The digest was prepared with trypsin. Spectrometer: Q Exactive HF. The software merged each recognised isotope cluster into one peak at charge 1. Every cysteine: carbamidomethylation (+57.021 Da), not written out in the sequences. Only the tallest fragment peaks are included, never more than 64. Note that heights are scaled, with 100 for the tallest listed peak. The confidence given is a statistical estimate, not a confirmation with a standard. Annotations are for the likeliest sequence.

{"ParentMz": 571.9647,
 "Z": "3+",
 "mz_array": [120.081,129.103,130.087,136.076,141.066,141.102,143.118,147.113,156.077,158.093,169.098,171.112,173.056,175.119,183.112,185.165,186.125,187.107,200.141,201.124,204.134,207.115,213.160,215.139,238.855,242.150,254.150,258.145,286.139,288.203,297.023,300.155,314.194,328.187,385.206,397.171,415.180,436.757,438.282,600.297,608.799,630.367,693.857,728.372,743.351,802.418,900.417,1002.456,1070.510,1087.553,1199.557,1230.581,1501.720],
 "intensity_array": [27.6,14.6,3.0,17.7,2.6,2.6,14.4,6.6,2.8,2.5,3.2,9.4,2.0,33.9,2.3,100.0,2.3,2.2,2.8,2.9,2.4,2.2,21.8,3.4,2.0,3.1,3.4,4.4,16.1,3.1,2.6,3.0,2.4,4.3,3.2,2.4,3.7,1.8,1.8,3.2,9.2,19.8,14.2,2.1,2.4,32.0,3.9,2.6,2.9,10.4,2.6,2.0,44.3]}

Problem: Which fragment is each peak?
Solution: 175.119 = y1 +R | 630.367 = y5 | 802.418 = y7 +GD | 1087.553 = y10 +GID | 608.799 = y11^2 +E | 693.857 = y13^2 +GI | 1501.720 = y14 +D | 213.160 = b2 +VI | 328.187 = b3 +D | 385.206 = b4 +G | 158.093 = y1-17 | 314.194 = y2-17 | 728.372 = y6-17 | 900.417 = y8-17 | 1070.510 = y10-17 | 1199.557 = y11-17 | 185.165 = a2 | 143.118 = internal-GI-28 | 171.112 = internal-GI | 173.056 = internal-DG | 286.139 = internal-IDG | 300.155 = internal-GIE | 415.180 = internal-DGIE

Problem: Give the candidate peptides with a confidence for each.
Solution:
* VIDGIEGIDGDEAVRR, probability 99%

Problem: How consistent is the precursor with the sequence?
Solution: theoretical_mz=571.9637; error=+1.7 ppm.

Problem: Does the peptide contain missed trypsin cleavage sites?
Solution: 1, namely after R15.

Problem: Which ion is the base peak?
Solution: m/z 185.165: a2, the first 2 residues (VI), charge 1+, minus CO.